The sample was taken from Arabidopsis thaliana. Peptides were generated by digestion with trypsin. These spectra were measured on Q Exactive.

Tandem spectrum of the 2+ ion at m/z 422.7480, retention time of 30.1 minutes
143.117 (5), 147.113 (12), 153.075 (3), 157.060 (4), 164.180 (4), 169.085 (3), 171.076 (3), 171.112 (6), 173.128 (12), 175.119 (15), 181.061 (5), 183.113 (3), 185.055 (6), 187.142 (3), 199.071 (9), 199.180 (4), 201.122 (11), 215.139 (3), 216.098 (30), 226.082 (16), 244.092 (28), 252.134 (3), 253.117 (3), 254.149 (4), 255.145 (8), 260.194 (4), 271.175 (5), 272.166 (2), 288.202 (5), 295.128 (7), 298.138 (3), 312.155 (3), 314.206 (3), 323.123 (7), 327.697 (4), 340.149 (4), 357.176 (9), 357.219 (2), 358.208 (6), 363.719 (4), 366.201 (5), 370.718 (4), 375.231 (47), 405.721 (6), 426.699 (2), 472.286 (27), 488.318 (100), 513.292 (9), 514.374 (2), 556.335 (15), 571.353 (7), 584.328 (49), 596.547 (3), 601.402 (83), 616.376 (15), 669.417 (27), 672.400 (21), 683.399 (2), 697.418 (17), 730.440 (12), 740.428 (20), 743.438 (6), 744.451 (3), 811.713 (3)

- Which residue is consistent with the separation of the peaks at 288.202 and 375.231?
  Observed 87.029, residue mass 87.032, matched to serine (S).

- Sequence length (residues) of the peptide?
  7 residues.

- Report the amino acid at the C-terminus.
  Arginine, i.e. R.

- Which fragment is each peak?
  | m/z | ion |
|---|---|
| 173.128 | IS-CO internal |
| 175.119 | y1 |
| 183.113 | IS-H2O internal |
| 201.122 | IS internal |
| 216.098 | a2 |
| 226.082 | b2-H2O |
| 244.092 | b2 |
| 271.175 | y2-NH3 |
| 288.202 | y2 |
| 314.206 | IIS internal |
| 340.149 | b3-NH3 |
| 357.176 | b3 |
| 357.219 | y3-H2O |
| 358.208 | y3-NH3 |
| 375.231 | y3 |
| 488.318 | y4 |
| 601.402 | y5 |
| 730.440 | y6 |

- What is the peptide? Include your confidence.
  {"NEIISIR": "almost certain, 99%"}

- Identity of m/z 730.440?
  Ion y6 is the peak at m/z 730.440: the last 6 residues (EIISIR), charge 1+.

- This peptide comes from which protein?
  (thale cress) hypothetical protein (AN1_LOCUS13431, A0A654F8X5), residues 64 to 70; number of other genes with the same peptide: 1.